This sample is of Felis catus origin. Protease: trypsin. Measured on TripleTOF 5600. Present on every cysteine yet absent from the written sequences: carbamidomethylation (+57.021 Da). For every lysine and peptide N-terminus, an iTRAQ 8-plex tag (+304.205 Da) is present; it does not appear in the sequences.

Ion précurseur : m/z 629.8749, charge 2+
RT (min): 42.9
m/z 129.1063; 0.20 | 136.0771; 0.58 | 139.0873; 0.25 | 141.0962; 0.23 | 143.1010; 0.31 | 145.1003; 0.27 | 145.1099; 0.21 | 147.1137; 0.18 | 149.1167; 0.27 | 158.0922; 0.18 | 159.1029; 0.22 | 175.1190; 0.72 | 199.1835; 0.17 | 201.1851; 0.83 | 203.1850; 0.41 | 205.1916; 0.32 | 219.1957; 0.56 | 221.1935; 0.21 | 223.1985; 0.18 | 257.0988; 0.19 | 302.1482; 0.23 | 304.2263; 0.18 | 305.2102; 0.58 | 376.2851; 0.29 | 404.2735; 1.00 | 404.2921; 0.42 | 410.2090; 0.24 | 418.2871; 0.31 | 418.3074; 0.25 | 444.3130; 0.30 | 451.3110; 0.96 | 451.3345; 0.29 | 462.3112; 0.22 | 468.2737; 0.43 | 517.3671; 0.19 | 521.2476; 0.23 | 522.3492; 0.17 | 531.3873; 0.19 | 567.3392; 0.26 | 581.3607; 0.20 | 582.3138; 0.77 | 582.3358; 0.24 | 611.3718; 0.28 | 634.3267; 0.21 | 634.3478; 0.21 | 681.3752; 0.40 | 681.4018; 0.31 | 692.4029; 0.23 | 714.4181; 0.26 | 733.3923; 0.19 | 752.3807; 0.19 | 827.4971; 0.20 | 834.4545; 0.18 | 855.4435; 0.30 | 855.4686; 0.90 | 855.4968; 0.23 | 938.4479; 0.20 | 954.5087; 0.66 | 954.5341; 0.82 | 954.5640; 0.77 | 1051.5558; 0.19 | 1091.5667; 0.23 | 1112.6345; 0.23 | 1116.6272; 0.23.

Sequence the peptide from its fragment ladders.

The precursor has m/z 629.8749 and charge 2+, which gives a neutral mass of 1257.735 Da.

Start at 19.018 (water plus a proton) and follow the y series from the C-terminus:
y1 175.1190: +156.1012 = R
y(n) 692.4029: +517.2839 = unidentified residues
y(n) 855.4686: +163.0657 = Y
Gap between the last y ion and the whole peptide (MH+): 403.27 = V with the terminal +304.21

The b ions, taken from the N-terminus, build up from a proton (1.007):
b1 404.2735: +403.2662 = V with the terminal +304.21
b2 567.3392: +163.0657 = Y
b3 714.4181: +147.0789 = F
b4 827.4971: +113.0790 = L/I

Between the cleavages of b 827.4971 and y 175.1190, by the precursor mass: 257.13 = possibly A + W, or R + T (order not shown)

These steps get as far as VYFL[257.13]R, leaving the gaps open. L = Leu or Ile.

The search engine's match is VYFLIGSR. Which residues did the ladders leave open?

257.13 Da is IGS, whose residues add up to 257.138.
Whole peptide: calculated 1257.739 Da, measured 1257.735.

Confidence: 0.99
Ions assigned:
mz,ion
175.1190,y1
692.4029,y6
855.4686,y7
404.2735,b1
567.3392,b2
714.4181,b3
827.4971,b4
158.0922,y1-17
302.1482,y3-17
376.2851,a1
136.0771,Imm-Y
305.2102,whole tag